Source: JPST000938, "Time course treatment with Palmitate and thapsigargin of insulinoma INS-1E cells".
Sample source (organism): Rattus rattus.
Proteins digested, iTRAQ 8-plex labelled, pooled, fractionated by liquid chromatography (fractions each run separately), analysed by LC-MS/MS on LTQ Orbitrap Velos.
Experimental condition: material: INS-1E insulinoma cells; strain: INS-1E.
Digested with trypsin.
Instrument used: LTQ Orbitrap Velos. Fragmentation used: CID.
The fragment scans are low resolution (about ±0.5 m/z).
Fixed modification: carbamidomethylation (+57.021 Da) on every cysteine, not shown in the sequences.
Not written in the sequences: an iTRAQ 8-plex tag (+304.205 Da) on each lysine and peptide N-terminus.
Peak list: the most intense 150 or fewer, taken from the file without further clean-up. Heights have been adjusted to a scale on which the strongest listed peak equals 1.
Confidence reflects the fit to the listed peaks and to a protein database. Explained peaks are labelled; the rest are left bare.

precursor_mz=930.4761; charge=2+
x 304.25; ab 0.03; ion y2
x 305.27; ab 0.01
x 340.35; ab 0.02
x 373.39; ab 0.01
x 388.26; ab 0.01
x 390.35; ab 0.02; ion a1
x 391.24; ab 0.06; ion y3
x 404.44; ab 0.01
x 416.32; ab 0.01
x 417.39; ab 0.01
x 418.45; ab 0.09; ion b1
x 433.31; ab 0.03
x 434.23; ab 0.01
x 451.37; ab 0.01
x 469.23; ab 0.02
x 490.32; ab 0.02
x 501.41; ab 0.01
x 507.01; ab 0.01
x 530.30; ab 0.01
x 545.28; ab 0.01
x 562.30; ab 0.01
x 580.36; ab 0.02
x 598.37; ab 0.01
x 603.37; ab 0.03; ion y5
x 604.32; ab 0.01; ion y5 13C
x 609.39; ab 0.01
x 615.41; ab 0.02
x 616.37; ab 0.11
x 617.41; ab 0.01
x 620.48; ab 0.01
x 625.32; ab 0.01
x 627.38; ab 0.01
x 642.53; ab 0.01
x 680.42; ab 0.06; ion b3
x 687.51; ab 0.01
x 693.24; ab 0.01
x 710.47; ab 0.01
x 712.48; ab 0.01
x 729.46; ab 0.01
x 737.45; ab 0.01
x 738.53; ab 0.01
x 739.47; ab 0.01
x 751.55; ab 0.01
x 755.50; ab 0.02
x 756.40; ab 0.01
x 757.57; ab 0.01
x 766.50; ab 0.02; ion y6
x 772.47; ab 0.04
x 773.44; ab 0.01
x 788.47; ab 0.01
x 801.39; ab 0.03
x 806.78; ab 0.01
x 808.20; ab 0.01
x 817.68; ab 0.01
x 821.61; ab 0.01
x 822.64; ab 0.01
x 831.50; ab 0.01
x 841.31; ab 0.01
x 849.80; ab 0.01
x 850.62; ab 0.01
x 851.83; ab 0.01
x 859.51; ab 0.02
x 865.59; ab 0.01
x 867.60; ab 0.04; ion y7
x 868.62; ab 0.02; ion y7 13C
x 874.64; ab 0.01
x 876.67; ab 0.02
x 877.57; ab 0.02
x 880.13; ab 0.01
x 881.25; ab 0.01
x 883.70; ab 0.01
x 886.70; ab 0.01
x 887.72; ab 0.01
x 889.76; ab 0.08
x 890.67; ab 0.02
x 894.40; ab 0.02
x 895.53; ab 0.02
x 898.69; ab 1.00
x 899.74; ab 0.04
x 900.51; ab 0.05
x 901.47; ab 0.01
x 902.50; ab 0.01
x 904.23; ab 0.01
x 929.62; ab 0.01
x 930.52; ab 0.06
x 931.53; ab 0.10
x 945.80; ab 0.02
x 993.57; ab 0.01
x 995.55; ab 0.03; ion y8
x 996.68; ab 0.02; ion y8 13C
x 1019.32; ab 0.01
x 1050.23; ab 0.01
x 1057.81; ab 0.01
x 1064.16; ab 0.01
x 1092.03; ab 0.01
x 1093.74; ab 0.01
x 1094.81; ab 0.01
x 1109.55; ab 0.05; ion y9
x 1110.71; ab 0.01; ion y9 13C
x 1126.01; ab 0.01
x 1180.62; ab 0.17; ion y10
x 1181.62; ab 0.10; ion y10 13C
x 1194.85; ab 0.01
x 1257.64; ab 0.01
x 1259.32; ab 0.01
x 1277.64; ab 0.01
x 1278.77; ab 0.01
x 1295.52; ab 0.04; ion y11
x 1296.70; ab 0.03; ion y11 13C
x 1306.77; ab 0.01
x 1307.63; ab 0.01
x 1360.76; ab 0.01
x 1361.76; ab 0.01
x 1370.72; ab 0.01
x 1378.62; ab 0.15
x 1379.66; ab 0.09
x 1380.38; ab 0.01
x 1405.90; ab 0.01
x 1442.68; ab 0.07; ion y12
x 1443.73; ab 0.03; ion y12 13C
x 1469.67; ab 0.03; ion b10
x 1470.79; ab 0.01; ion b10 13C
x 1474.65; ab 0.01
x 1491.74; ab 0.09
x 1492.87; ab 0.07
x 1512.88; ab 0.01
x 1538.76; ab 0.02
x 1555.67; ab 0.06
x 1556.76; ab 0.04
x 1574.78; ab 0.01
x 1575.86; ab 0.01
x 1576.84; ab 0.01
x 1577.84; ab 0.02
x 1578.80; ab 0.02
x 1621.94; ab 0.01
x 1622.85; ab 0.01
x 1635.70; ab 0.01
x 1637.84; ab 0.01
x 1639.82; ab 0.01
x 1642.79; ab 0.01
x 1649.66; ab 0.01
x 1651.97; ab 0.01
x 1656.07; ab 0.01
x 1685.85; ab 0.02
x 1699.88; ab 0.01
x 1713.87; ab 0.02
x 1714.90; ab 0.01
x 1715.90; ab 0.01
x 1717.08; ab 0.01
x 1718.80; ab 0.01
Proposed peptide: IM[+15.9949]DANQTYLVSER
Confidence: 99%
Formula: C72[13C]7H130N21[15N]O27S
Bonds covered: 10 of 12
Measured neutral mass: 1858.938 Da
Termini: one end was not made by the enzyme
Residues the ladder does not order: L9-V10, E12-R13